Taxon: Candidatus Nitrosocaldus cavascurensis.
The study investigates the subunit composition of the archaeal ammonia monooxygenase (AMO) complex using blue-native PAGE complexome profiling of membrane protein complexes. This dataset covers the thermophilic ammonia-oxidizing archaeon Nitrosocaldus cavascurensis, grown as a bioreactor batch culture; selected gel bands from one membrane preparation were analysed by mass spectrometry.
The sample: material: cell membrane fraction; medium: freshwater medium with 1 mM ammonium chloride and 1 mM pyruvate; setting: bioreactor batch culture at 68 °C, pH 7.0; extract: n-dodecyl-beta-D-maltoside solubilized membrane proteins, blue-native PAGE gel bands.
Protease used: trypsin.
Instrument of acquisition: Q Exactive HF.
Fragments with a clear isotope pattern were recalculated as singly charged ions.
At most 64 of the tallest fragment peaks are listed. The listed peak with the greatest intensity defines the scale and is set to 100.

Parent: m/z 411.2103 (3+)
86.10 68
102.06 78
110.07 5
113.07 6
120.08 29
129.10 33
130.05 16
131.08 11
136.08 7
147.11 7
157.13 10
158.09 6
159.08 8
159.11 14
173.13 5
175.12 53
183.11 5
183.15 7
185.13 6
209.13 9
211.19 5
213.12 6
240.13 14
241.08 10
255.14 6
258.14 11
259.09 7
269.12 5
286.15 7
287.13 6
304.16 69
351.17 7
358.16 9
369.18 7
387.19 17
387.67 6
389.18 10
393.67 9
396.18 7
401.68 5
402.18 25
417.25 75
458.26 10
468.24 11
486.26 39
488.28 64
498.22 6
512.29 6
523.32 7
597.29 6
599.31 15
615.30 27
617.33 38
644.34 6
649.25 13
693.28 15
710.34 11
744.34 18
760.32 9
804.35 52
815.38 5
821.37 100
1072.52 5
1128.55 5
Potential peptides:
1. KEEVEEAIER [very strong, 99%]
Calculated mass: 1230.6092 Da; Error: -0.1 ppm; Matched intensity: 59%; Bonds covered: 8 of 9; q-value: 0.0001; Source protein: A-type ATP synthase subunit I (NCAV_0070, A0A2K5ANQ4); Position in protein: 243-252; Species: Candidatus Nitrosocaldus; Order not shown by the fragments: K1-E2
Identified fragments:
* 102.06 = immonium E
* 417.25 = y3
* 304.16 = y2
* 86.10 = immonium L/I
* 488.28 = y4
* 175.12 = y1
* 486.26 = b4
* 617.33 = y5
* 615.30 = b5
* 744.34 = b6
* 387.19 = b3
* 599.31 = y5-H2O
* 240.13 = b2-H2O
* 258.14 = b2
* 468.24 = b4-H2O
* 157.13 = int(AI-CO)
* 241.08 = int(EE-H2O)
* 458.26 = a4
* 209.13 = y3++
* 358.16 = int(EEV)
* 286.15 = y2-H2O
* 259.09 = int(EE)
* 369.18 = b3-H2O
* 287.13 = y2-NH3
* 185.13 = int(AI)
* 597.29 = b5-H2O
* 158.09 = y1-NH3
* 815.38 = b7